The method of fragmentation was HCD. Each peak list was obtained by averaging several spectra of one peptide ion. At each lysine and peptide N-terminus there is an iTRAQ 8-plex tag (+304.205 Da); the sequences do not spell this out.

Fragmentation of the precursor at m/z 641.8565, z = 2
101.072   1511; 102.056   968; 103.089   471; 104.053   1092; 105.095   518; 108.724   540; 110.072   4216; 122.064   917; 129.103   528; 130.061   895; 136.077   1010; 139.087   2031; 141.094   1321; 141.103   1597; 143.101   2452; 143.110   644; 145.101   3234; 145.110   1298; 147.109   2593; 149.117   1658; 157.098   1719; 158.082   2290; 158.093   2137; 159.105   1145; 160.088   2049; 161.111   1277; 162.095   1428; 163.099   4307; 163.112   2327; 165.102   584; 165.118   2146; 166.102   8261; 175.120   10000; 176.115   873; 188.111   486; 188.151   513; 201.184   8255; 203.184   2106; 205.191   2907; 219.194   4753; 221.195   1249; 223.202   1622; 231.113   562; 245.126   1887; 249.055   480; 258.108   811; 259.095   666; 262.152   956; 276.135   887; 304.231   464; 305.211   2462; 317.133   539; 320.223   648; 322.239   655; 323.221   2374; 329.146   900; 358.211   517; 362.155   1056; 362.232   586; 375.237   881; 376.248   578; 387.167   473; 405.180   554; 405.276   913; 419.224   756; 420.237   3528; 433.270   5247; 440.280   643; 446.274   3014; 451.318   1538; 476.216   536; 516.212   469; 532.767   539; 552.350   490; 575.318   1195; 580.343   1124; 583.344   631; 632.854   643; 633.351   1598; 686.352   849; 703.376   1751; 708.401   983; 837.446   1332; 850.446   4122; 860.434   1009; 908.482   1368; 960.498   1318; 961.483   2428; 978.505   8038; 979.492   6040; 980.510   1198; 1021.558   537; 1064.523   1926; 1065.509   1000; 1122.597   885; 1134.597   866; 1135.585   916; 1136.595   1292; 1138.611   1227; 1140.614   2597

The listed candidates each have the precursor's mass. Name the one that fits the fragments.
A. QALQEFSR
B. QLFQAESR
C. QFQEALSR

The answer is C, QFQEALSR.

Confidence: 99%
Ion assignments:
101.072: immonium Q
102.056: immonium E
158.093: y1-17
175.120: y1
245.126: y2-17
262.152: y2
305.211: tag ion
329.146: internal QEA
358.211: y3-17
375.237: y3
387.167: internal FQE-18
405.180: internal FQE
405.276: a1
433.270: b1
446.274: y4
476.216: internal FQEA
552.350: a2
575.318: y5
580.343: b2
632.854: prec-18^2
633.351: prec-17^2
686.352: y6-17
703.376: y6
708.401: b3
837.446: b4
850.446: y7
908.482: b5
1021.558: b6